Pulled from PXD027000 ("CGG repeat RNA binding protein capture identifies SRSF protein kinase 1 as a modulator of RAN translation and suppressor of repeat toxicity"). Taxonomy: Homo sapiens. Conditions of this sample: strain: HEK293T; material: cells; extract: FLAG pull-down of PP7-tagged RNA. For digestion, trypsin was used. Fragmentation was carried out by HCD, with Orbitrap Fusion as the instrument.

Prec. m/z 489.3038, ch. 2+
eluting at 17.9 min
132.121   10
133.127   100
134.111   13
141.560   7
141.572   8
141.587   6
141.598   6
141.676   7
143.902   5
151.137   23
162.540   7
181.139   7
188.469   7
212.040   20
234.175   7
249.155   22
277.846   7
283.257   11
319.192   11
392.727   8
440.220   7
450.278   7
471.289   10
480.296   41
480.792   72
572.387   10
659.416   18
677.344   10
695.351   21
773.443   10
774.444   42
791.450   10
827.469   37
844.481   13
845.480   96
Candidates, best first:
- K[Label:2H(4)]ADSSTTK[Label:2H(4)]K[Label:2H(4)]	99%
Monoisotopic mass: 976.5942 Da | Explained intensity: 74% | Backbone bonds with an ion: 6 of 8 | Taxon: Homo sapiens | Precursor neutral mass: 976.593 Da
Peak labels: 133.127 -> y1-H2O; 845.480 -> y8; 480.792 -> precursor-NH3++; 774.444 -> y7; 480.296 -> precursor-H2O++; 827.469 -> b8; 151.137 -> y1; 695.351 -> b7; 659.416 -> y6; 134.111 -> y1-NH3; 283.257 -> y2; 319.192 -> b3; 677.344 -> b7-H2O; 572.387 -> y5; 234.175 -> y4-H2O++